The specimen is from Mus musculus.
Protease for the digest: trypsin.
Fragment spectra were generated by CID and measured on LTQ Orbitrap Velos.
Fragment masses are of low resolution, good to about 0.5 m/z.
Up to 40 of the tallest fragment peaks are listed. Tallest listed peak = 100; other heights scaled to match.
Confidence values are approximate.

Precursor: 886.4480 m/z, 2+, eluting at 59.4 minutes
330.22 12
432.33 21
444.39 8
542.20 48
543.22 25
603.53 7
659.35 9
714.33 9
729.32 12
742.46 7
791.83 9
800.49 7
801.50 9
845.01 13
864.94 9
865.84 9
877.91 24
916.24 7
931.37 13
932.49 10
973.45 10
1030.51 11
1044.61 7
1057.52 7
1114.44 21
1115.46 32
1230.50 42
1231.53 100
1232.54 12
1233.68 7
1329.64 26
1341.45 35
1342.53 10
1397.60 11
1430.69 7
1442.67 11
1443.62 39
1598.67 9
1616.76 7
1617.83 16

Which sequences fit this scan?
(ac)-MRPDSLVMAAPEGSLR (high, 99%)

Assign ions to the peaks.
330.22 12 b2
432.33 21 y4
444.39 8 ?
542.20 48 b4
543.22 25 ?
603.53 7 ?
659.35 9 ?
714.33 9 a6
729.32 12 y7
742.46 7 b6
791.83 9 ?
800.49 7 y8
801.50 9 ?
845.01 13 ?
864.94 9 ?
865.84 9 ?
877.91 24 ?
916.24 7 ?
931.37 13 y9
932.49 10 y9 13C
973.45 10 ?
1030.51 11 y10
1044.61 7 ?
1057.52 7 ?
1114.44 21 b10
1115.46 32 ?
1230.50 42 y12
1231.53 100 ?
1232.54 12 ?
1233.68 7 ?
1329.64 26 ?
1341.45 35 ?
1342.53 10 ?
1397.60 11 b13
1430.69 7 ?
1442.67 11 y14
1443.62 39 ?
1598.67 9 y15
1616.76 7 ?
1617.83 16 ?